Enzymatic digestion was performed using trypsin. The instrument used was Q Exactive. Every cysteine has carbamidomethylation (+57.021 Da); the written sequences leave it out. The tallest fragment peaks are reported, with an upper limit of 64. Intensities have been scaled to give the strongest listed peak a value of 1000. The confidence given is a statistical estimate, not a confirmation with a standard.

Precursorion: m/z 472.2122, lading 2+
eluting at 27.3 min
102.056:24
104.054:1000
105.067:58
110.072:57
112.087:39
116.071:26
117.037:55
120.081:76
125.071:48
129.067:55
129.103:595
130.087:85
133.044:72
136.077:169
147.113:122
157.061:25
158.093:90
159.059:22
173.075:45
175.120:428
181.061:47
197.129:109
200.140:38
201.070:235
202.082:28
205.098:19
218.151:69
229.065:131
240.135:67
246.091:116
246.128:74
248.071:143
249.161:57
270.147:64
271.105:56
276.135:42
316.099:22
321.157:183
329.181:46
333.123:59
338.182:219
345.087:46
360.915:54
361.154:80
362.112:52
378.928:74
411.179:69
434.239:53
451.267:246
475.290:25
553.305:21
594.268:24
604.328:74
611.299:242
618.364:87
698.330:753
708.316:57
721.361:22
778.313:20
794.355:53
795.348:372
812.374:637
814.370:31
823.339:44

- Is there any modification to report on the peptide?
  None.

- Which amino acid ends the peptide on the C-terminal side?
  Arginine, written R.

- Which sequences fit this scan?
  MNSCLYR
Match confidence: confident, 99%
Also possible: nothing close

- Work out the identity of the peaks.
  [(175.120, "y1 +R"), (338.182, "y2 +Y"), (451.267, "y3 +L"), (611.299, "y4 +C"), (698.330, "y5 +S"), (812.374, "y6 +N"), (246.091, "b2 +MN"), (333.123, "b3 +S"), (158.093, "y1-NH3"), (321.157, "y2-NH3"), (434.239, "y3-NH3"), (594.268, "y4-NH3"), (795.348, "y6-NH3"), (229.065, "b2-NH3"), (316.099, "b3-NH3"), (202.082, "internal NS"), (248.071, "internal SC"), (361.154, "internal SCL"), (362.112, "internal NSC"), (104.054, "immonium M"), (112.087, "immonium R-NH3"), (133.044, "immonium C(cam)"), (136.077, "immonium Y")]